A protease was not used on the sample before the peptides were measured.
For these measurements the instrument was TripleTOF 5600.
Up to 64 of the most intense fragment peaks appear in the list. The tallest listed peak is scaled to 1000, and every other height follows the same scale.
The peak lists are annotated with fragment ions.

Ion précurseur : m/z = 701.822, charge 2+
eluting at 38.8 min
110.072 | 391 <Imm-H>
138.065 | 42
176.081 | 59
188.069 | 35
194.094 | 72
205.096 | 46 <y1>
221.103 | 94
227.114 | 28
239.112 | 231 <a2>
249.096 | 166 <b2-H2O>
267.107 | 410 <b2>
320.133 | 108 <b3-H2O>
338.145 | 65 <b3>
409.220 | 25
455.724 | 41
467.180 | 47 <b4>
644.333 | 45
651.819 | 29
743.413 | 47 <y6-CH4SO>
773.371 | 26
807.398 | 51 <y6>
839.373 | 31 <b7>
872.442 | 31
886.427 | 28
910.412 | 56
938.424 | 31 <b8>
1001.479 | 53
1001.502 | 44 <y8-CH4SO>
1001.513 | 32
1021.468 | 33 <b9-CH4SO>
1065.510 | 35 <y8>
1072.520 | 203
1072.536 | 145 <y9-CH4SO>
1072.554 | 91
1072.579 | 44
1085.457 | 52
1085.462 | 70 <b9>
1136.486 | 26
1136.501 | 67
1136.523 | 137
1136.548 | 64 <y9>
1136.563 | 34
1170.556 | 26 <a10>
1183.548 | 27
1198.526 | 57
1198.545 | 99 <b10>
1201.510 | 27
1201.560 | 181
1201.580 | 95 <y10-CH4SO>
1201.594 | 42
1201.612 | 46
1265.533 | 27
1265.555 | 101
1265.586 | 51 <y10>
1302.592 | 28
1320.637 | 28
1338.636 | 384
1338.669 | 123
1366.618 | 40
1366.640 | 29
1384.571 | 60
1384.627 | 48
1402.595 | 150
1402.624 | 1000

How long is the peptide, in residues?
Residues: 11.

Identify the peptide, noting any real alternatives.
1) HEAEESRVM(ox)LW (confident, 99%)

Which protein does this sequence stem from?
Oxysterol-binding protein 1 (OSBP, P22059), residues 671 to 681.

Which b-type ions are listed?
b2, b3, b4, b7, b8, b9 and b10.